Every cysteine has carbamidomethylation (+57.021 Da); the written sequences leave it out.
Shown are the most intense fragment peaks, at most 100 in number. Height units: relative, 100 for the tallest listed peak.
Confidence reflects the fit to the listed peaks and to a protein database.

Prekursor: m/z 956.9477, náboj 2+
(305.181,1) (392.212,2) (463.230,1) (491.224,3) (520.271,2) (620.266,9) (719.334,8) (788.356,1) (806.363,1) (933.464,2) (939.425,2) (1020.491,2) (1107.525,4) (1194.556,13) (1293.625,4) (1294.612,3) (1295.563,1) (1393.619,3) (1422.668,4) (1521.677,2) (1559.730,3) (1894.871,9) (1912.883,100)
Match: QPIYLNCSCVTGGSASAK, probability 60%
Measured neutral mass: 1911.881 Da
Marked peaks: {"305.181": "y_3", "520.271": "y_6", "1393.619": "b_12", "1912.883": "p"}

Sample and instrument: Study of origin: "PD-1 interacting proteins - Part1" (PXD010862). Sample organism: Mus musculus. Experimental condition: material: CD4+ effector T cells; extract: Strep-Tactin affinity purification of PD-1 complexes. Peptides were generated by digestion with trypsin. Spectrometer: Orbitrap Fusion Lumos. Peaks come from MaxQuant's processed lists, in which most multiply charged fragments are given as 1+.